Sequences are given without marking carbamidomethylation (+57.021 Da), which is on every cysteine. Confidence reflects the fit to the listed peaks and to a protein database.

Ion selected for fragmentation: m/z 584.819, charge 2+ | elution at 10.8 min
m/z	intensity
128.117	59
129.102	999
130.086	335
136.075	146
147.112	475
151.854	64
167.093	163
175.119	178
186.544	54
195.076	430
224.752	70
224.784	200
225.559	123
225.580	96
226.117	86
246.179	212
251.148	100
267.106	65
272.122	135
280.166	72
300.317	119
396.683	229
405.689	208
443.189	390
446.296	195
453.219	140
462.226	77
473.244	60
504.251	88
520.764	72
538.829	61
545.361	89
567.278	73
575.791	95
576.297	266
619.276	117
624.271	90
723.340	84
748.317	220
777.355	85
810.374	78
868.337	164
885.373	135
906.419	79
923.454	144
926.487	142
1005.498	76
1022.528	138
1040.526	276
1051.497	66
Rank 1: KNDEHVSLVK
Probability correct: 0.99
Modifications: none
Monoisotopic mass: 1167.6248 Da
Matched intensity: 56%
Bonds covered: 7 of 9
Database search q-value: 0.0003
Fragment annotation:
147.112	y1 +K
246.179	y2 +V
446.296	y4 +SL
545.361	y5 +V
926.487	y8 +DEH
1040.526	y9 +N
520.764	y9 2+
624.271	b5
723.340	b6 +V
810.374	b7 +S
405.689	b7 2+
923.454	b8 +L
462.226	b8 2+
1022.528	b9 +V
129.102	y1-H2O
130.086	y1-NH3
226.117	b2-NH3
396.683	b7-H2O 2+
906.419	b8-NH3
453.219	b8-H2O 2+
1005.498	b9-NH3
576.297	p-NH3 2+
267.106	internal EH

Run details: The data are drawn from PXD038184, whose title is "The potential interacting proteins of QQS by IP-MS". In terms of species, the sample is from Arabidopsis thaliana. Experimental condition: material: anthers; time: flower stage 12-15; extract: immunoprecipitate. The protein sample was treated with trypsin for digestion. Instrument: LTQ; fragmentation: HCD.